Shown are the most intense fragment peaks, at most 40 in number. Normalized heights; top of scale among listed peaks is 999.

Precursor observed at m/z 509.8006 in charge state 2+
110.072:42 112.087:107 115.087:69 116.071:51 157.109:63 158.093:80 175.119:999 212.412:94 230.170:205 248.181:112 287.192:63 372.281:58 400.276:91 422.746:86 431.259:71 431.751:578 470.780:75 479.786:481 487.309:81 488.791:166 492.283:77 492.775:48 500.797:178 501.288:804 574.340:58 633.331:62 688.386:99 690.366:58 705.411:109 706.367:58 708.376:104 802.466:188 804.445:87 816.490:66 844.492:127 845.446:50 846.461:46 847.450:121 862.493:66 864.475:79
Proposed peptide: [+229.1629]-GLSSNRR (prob. 0.99)
Molecular formula: C38[13C]4H76N15[15N]O13
Precursor error: -1.6 ppm
Intensity explained: 52%
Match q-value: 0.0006
Peak labels: y1 175.12; b1 287.19; b2 400.28; b3 487.31; b4 574.34; b5 688.39; b6 844.49; b6++ 422.75; y1-H2O 157.11; y1-NH3 158.09; a2 372.28; a6 816.49; prec-H2O++ 500.80; prec-NH3++ 501.29; R-NH3 immonium 112.09; whole tag 230.17

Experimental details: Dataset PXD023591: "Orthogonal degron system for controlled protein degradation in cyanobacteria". The sample was prepared from Synechococcus elongatus PCC 7942 = FACHB-805. Experimental condition: strain: PCC 7942; method: TMT labelling, nanoLC-MS/MS Q Exactive HF-X, HCD DDA; mixed conditions: uninduced, 2 h induced, 4 h induced degron system (3 replicates each). Peptides were generated by digestion with trypsin.